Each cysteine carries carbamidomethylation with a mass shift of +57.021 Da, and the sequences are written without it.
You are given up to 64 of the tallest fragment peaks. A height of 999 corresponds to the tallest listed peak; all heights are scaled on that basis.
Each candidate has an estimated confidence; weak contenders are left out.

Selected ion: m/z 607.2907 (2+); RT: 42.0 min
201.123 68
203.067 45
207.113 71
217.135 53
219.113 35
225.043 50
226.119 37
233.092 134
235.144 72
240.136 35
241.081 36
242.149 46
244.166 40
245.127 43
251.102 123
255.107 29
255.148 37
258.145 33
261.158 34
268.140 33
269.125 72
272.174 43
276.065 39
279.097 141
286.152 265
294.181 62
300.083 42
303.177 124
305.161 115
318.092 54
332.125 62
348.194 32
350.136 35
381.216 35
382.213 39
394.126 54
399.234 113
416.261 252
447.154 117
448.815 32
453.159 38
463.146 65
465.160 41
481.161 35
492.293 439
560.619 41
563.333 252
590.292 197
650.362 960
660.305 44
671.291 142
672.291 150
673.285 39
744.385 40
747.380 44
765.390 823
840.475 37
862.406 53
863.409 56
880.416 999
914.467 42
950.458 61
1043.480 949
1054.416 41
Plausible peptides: {"AVYDDSFIQR": "90%"}
Formula: C54H80N14O18
Cleavages seen: 7 of 9
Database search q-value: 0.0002
From protein: Uncharacterized protein (LMXM_34_0060, E9B5P4)
Residues: 141-150
Observed mass: 1212.567 Da
Order taken from the database: A1-V2, Q9-R10
Peaks accounted for: 303.18 y2, 416.26 y3, 563.33 y4, 650.36 y5, 765.39 y6, 880.42 y7, 1043.48 y8, 286.15 y2-17, 399.23 y3-17, 747.38 y6-18, 862.41 y7-18, 203.07 int DS, 242.15 int IQ, 251.10 int YD-28, 261.16 int FI, 279.10 int YD, 300.08 int DDS-18, 318.09 int DDS, 332.13 int DSF-18, 348.19 int SFI, 350.14 int DSF, 394.13 int YDD, 465.16 int DDSF, 863.41 y7-18 isotope

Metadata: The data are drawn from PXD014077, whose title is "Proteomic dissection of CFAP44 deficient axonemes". Organism of origin: Leishmania mexicana MHOM/GT/2001/U1103. Sample conditions: strain: MHOM/GT/2001/U1103 Cas9 T7; material: flagellar skeletons (axonemes) of promastigotes; genotype: parental (Cas9 T7); extract: detergent- and salt-insoluble flagellar skeleton fraction. Digestion of the proteins employed trypsin. Fragmentation: HCD; instrument: Q Exactive.